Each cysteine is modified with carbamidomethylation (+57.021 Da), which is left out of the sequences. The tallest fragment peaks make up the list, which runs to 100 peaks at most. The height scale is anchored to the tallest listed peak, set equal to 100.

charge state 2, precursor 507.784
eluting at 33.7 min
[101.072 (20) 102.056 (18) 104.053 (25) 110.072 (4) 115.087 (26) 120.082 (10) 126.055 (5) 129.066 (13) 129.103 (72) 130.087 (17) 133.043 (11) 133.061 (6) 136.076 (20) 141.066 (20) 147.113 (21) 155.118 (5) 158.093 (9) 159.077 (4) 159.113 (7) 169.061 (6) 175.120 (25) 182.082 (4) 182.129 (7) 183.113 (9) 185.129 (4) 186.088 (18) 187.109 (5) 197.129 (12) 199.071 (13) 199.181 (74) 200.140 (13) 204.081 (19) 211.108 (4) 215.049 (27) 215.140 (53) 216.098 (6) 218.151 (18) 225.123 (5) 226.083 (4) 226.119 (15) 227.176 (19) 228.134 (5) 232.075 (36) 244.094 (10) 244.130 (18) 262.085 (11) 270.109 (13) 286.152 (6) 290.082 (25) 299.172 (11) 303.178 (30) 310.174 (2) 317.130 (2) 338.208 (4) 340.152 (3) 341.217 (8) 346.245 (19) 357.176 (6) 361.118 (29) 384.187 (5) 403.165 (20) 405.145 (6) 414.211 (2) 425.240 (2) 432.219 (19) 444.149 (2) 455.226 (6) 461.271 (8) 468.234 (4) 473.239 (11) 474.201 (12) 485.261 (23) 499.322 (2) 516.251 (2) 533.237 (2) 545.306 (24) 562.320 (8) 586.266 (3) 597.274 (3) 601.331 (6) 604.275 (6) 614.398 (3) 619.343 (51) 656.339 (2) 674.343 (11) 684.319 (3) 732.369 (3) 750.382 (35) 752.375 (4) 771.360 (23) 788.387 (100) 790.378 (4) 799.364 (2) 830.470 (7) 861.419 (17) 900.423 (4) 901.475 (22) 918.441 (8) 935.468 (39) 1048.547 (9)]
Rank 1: LLNEIEQR
Probability correct: 99%
Theoretical neutral mass: 1013.5506 Da
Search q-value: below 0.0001
Source protein: tRNA (guanine-N(7)-)-methyltransferase (trmB, A0AA87TG17)
Location: 107-114
Residues whose order the peaks leave open: none
Annotated peaks:
y1	175.120
y2	303.178
y3	432.219
y4	545.306
y5	674.343
y6	788.387
y7	901.475
b2	227.176
b3	341.217
y1-17	158.093
y2-17	286.152
y3-18	414.211
y5-18	656.339
y6-17	771.360
a2	199.181
internal LNE	357.176
imm(Q)	101.072
imm(E)	102.056
Probably co-isolated: ACELLGQMGTDKAK (3+), giving y1 147.113, y2 218.151, b2 232.075, y3 346.245, b3 361.118, y4 461.271, b4 474.201, y5 562.320, y6 619.343, y7 750.382, y9 935.468, y10 1048.547

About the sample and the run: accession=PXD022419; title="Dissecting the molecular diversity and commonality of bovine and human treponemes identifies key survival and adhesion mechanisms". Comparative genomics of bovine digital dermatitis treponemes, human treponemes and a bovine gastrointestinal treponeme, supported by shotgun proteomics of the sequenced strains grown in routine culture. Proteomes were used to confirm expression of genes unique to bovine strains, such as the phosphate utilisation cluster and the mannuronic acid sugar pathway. Sample conditions: material: cell pellet. Cleavage enzyme: trypsin. Acquisition was done on Q Exactive.